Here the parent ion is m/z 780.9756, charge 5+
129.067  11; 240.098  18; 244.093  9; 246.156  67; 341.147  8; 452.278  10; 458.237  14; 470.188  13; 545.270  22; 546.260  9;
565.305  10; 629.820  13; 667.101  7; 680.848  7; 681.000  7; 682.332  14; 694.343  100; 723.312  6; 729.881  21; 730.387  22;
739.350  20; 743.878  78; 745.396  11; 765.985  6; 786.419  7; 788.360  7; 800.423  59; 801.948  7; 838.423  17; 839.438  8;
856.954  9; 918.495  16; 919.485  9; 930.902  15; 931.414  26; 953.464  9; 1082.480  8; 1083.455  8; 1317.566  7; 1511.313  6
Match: (+304.21)-FLSEHPGGEEVLLEQAGADATESFEDVGHSPDAR
ID confidence: secure
Lower-ranked matches: nothing close
Mods: an iTRAQ 8-plex tag on the N-terminus | Formula: C161[13C]7H254N45[15N]O61 | Mass error: +0.6 ppm | Matched intensity: 79% | Backbone bonds with an ion: 18 of 33 | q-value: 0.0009 | Precursor neutral mass: 3899.842 Da | Order not shown by the fragments: L2-H5, P6-G8, E14-A16, G17-T21, E22-F24, P31-D32, A33-R34
Identified fragments: {"129.067": "int. AG", "244.093": "int. GGE", "246.156": "y_2", "341.147": "int. PGGE", "452.278": "b_1", "458.237": "y_4", "470.188": "int. PGGEE", "545.270": "y_5", "565.305": "b_8++", "629.820": "b_9++", "682.332": "y_6", "694.343": "b_10++", "723.312": "y_13++", "739.350": "y_7", "743.878": "b_11++", "800.423": "b_12++", "838.423": "y_8", "839.438": "y_8 13C", "856.954": "b_13++", "918.495": "b_5", "919.485": "b_5 13C", "930.902": "y_18++", "931.414": "y_18++ 13C", "953.464": "y_9", "1082.480": "y_10"}

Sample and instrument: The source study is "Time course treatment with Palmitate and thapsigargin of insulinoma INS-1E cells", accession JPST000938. The biological material was derived from Rattus rattus. Recorded for this sample: material: INS-1E insulinoma cells; strain: INS-1E. Digestion enzyme: trypsin. Fragmentation was carried out by HCD, with LTQ Orbitrap Velos as the instrument.